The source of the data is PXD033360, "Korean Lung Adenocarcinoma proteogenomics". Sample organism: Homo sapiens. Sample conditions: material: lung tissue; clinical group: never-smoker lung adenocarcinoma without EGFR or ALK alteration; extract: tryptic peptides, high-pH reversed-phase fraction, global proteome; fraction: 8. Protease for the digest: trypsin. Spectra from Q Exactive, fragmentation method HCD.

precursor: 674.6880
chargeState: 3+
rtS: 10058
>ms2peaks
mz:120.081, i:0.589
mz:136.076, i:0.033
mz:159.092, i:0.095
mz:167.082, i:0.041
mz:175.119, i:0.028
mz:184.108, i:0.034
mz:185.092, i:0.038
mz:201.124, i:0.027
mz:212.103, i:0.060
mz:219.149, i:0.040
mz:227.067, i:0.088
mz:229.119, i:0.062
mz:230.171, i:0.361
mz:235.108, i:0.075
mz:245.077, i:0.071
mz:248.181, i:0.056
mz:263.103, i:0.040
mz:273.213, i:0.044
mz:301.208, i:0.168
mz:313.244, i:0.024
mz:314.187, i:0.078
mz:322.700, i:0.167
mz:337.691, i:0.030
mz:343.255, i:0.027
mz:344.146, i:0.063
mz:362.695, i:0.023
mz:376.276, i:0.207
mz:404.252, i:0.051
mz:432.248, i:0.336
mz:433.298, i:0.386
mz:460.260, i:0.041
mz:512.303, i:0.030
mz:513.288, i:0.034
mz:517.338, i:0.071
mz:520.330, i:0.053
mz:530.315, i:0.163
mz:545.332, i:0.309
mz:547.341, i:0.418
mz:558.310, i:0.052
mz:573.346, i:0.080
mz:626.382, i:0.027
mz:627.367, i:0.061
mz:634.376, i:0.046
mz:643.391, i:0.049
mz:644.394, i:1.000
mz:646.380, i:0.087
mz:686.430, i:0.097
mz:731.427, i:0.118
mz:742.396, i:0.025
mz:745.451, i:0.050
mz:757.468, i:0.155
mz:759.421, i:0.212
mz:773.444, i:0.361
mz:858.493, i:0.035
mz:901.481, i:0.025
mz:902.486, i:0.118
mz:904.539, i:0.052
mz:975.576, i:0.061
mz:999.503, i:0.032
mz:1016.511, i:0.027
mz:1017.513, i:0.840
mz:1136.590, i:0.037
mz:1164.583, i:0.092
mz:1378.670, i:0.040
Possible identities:
- [+229.1629]-AMIEVEDFVDPNGK[+229.1629] | very likely
Formula: C84[13C]8H146N18[15N]2O28S
Calculated monoisotopic mass: 2021.0545 Da
Matched intensity: 83%
Bonds covered: 12 of 13
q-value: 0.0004
Source protein: Golgi-specific brefeldin A-resistance guanine nucleotide exchange factor 1 (GBF1, Q92538)
Protein positions: 1047-1060
Precursor neutral mass: 2021.042 Da
Ion assignments: 644.394 (y_4); 1017.513 (b_7); 120.081 (imm. F); 547.341 (y_3); 433.298 (y_2); 773.444 (b_5); 230.171 (tag ion); 432.248 (b_2); 545.332 (b_3); 759.421 (y_5); 376.276 (y_1); 301.208 (b_1); 322.700 (y_4(2+)); 530.315 (y_3-17); 902.486 (b_6); 1164.583 (b_8); 227.067 (int. ED-18); 314.187 (y_4-17(2+)); 235.108 (int. DF-28); 245.077 (int. ED); 517.338 (a_3); 344.146 (int. VED); 229.119 (int. EV); 627.367 (y_4-17); 212.103 (int. PN); 404.252 (a_2); 745.451 (a_5); 273.213 (a_1); 263.103 (int. DF); 1378.670 (b_10); 1136.590 (a_8); 858.493 (y_6); 184.108 (int. PN-28); 999.503 (b_7-18); 626.382 (y_4-18); 201.124 (int. EV-28); 742.396 (y_5-17)